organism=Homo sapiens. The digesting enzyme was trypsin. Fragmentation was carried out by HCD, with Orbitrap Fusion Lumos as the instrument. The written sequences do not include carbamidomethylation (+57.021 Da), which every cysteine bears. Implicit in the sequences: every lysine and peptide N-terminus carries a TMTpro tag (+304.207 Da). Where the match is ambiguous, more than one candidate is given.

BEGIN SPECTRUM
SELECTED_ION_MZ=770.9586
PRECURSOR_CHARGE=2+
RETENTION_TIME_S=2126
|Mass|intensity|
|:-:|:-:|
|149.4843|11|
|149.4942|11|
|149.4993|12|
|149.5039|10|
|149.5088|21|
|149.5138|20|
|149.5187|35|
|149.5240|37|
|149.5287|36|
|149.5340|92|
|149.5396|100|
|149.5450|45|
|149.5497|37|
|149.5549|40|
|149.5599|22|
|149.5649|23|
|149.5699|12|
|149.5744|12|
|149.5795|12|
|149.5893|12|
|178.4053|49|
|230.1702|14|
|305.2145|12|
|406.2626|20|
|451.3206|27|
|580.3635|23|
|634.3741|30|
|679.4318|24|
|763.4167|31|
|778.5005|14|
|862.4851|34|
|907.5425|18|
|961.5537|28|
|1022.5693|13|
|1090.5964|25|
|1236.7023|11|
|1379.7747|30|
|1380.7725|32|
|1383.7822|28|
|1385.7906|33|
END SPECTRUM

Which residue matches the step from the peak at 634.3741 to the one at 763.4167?
Between the peaks lies a gap of 129.0426, matching glutamate (E), for which the residue mass is 129.0426.

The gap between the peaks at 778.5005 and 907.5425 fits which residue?
The residue mass of glutamate (E) is 129.0426, which matches the gap of 129.0420.

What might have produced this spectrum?
TIDEVVEK
Conf.: near certain, 99%

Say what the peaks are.
b5	862.49
b4	763.42
b3	634.37
b6	961.55
y1	451.32
b7	1090.60
y3	679.43
y2	580.36
b1	406.26
y5	907.54
y4	778.50
y6	1022.57
tag ion	305.21

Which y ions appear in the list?
y1, y2, y3, y4, y5 and y6.